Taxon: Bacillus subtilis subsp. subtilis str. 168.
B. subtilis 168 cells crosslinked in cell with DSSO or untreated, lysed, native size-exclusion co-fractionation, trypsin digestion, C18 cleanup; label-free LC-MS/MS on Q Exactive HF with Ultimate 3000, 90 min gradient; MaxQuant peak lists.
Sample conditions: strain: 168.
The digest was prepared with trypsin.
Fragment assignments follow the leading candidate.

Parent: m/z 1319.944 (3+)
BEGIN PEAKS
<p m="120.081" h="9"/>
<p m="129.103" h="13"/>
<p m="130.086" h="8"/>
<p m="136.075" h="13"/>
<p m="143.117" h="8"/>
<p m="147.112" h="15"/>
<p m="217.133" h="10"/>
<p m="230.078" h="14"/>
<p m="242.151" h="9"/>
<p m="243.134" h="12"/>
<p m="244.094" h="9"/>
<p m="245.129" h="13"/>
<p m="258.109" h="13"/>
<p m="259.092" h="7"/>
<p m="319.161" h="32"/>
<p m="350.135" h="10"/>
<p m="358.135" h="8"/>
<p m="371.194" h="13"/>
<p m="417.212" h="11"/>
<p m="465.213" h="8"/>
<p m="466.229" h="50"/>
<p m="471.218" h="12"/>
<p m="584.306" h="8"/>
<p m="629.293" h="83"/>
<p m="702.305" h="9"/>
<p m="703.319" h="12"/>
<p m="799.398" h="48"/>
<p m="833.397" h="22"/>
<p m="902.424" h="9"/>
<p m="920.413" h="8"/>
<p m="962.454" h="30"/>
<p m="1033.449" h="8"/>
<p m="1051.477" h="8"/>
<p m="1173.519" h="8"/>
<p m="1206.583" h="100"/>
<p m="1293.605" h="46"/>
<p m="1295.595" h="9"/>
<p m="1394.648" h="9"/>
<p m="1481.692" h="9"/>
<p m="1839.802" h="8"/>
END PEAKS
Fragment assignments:
- 147.112: y(1) +K
- 319.161: y(3) +GD
- 466.229: y(4) +F
- 629.293: y(5) +Y
- 799.398: y(7) +GI
- 962.454: y(8) +Y
- 1206.583: y(10) +PF
- 1394.648: y(12) +TS
- 1481.692: y(13) +S
- 1839.802: y(16) +END
- 920.413: y(16)²⁺
- 350.135: b(3) +EYG
- 833.397: b(7)
- 1051.477: b(9) +SM
- 1293.605: b(11) +LE
- 129.103: y(1)-H2O
- 130.086: y(1)-NH3
- 702.305: b(6)-H2O
- 902.424: b(8)-H2O
- 217.133: int PF-CO
- 230.078: int DN
- 242.151: int IQ
- 243.134: int EL
- 244.094: int QD
- 245.129: int PF
- 258.109: int QE
- 259.092: int EE
- 358.135: int QDN
- 371.194: int IQE
- 465.213: int PFYG
- 471.218: int LQDN
- 120.081: Imm-F
- 136.075: Imm-Y
Plausible peptides:
1. EYGIQELSMLEELQDNIIENDSTSPFYGIYFGDK [very likely]
Modifications: none
Chemical formula: C177H261N39O62S
Matched intensity: 91%
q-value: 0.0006
Organism: Bacillus subtilis